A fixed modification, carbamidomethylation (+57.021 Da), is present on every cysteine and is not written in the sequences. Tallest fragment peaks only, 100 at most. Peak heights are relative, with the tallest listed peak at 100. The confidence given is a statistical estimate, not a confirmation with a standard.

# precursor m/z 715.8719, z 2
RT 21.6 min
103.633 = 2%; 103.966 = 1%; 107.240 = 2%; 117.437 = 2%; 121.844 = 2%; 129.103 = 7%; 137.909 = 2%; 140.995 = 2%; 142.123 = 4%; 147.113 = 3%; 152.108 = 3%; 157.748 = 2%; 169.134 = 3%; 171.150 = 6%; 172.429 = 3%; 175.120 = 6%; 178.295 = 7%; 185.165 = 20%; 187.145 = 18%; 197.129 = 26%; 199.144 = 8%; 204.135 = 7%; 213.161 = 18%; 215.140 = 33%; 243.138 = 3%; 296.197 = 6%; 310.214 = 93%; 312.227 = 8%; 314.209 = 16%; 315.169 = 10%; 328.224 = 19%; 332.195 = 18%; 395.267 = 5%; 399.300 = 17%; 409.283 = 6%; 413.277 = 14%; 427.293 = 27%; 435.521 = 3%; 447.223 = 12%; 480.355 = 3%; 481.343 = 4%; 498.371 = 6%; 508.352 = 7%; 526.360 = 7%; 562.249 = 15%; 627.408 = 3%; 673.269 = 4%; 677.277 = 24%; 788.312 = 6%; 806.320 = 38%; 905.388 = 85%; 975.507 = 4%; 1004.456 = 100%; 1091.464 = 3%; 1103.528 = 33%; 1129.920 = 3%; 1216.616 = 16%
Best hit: LTLVVVEDDDQGK, 99%
Chemical formula: C61H103N15O24
Calculated mass: 1429.7300 Da
Mass error: -0.6 ppm
Matched intensity: 90%
Bonds covered: 11 of 12
Stretches of unproven order: L1-T2
Identified fragments:
ion	m/z
y1	147.11
y2	204.14
y3	332.20
y4	447.22
y5	562.25
y6	677.28
y7	806.32
y8	905.39
y9	1004.46
y10	1103.53
y11	1216.62
b2	215.14
b3	328.22
b4	427.29
b5	526.36
y1-H2O	129.10
y3-NH3	315.17
y7-H2O	788.31
b2-H2O	197.13
b3-H2O	310.21
b4-H2O	409.28
b5-H2O	508.35
a2	187.15
a4	399.30
int. VV-CO	171.15
int. LV-CO	185.17
int. VV	199.14
int. LV	213.16
int. TLV-H2O	296.20
int. LVV	312.23
int. TLV	314.21
int. TLVV	413.28

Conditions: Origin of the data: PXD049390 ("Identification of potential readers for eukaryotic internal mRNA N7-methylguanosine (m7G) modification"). Species of origin: Homo sapiens. Experimental condition: strain: HepG2; material: cell lysate; extract: biotinylated RNA probe streptavidin pull-down; fraction: gel band 05. Proteolytic enzyme: trypsin. MS instrument: Orbitrap Fusion Lumos.